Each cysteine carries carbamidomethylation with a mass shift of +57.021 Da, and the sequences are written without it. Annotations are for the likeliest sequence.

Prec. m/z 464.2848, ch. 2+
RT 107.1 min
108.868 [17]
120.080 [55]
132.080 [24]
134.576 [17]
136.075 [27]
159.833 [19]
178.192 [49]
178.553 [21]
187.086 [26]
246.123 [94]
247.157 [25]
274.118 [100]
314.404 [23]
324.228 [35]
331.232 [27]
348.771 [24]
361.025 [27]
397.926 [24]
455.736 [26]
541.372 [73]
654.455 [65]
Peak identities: 331.23 [y3 +LAK] | 541.37 [y5 +PL] | 654.46 [y6 +L] | 274.12 [b2 +SW] | 246.12 [a2] | 324.23 [int. LPL]
Candidate sequences:
#1 SWLPLLAK - 0.65
Precursor neutral mass: 926.555 Da

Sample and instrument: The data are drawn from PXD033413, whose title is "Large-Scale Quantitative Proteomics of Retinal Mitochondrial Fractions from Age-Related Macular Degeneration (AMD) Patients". The biological source of the sample is Homo sapiens. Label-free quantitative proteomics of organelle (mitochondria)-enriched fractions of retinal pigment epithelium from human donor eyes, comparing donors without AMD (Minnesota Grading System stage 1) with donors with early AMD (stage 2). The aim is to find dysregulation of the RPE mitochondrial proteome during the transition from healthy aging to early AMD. Recorded for this sample: material: retinal pigment epithelium, organelle-enriched fraction; clinical group: early AMD (Minnesota Grading System stage 2). Protein cleavage by trypsin. Data were collected on Orbitrap Fusion Lumos.